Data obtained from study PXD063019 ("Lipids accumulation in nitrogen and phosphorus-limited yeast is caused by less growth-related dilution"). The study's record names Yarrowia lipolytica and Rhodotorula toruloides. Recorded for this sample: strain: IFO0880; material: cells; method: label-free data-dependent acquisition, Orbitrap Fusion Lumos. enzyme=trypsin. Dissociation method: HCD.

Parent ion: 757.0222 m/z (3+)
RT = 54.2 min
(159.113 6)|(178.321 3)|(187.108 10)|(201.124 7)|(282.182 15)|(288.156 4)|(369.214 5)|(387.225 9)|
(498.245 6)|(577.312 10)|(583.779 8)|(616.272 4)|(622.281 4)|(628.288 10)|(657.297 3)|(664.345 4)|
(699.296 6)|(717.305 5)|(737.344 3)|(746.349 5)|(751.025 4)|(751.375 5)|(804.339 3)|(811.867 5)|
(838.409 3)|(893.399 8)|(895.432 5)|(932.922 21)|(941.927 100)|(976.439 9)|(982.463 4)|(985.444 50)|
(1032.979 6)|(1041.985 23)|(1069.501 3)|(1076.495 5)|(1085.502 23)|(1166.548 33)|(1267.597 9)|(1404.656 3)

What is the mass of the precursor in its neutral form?
Mass (neutral) 2268.045 Da, computed as (m/z − 1.00728) × 3.

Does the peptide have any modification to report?
No, there is none to report.

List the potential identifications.
* VSLSPYMSHTPSSGSSSPFASR, probability 99%

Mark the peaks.
| m/z | ion |
|---|---|
| 577.31 | y5 |
| 664.35 | y6 |
| 751.38 | y7 |
| 838.41 | y8 |
| 895.43 | y9 |
| 982.46 | y10 |
| 1069.50 | y11 |
| 1166.55 | y12 |
| 583.78 | y12(2+) |
| 1267.60 | y13 |
| 1404.66 | y14 |
| 746.35 | y15(2+) |
| 811.87 | y16(2+) |
| 893.40 | y17(2+) |
| 941.93 | y18(2+) |
| 985.44 | y19(2+) |
| 657.30 | y19(3+) |
| 1041.99 | y20(2+) |
| 1085.50 | y21(2+) |
| 187.11 | b2 |
| 387.23 | b4 |
| 737.34 | y15-H2O(2+) |
| 932.92 | y18-H2O(2+) |
| 976.44 | y19-H2O(2+) |
| 1032.98 | y20-H2O(2+) |
| 1076.50 | y21-H2O(2+) |
| 282.18 | b3-H2O |
| 369.21 | b4-H2O |
| 159.11 | a2 |
| 751.03 | precursor-H2O(3+) |
| 201.12 | int SL |
| 288.16 | int SLS |
| 717.31 | int PYMSHT |